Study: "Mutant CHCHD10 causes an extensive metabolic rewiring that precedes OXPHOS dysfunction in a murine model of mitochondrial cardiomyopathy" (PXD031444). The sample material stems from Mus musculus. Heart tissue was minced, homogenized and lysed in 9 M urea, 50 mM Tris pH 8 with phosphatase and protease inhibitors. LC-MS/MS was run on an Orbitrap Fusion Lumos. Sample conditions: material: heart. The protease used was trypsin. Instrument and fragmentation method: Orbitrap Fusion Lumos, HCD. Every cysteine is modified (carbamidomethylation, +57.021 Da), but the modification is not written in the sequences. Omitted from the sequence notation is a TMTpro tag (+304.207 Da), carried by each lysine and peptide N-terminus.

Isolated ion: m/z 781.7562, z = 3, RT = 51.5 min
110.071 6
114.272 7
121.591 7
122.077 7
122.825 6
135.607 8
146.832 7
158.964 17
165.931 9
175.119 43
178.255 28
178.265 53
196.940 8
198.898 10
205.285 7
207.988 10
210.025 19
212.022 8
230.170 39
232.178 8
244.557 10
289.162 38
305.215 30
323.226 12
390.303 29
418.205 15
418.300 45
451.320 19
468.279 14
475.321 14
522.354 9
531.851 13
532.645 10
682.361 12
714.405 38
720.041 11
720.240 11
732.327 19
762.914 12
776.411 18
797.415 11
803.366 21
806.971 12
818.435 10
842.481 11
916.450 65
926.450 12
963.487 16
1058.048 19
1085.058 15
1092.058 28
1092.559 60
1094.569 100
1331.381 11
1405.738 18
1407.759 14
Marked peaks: 175.119 [y_1+ +R], 289.162 [y_2+ +N], 418.205 [y_3+ +E], 732.327 [y_6+ +ANE], 803.366 [y_7+ +A], 916.450 [y_8+ +I], 963.487 [y_14++], 418.300 [b_1+ +I], 475.321 [b_2+ +G], 714.405 [b_7++], 926.450 [y_13-NH3++], 390.303 [a_1+], 305.215 [tag ion]
Call: IGFEEKDIAANEENR
Assignment confidence: 0.99
Competing matches: none
Chemical formula: C89[13C]14H165N23[15N]4O34
Mass error: +4.5 ppm
Matched intensity: 35%
Backbone bonds with an ion: 8 of 14
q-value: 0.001
Taxon: Mus musculus
Observed mass: 2342.247 Da
Stretches of unproven order: F3-D7, A10-E12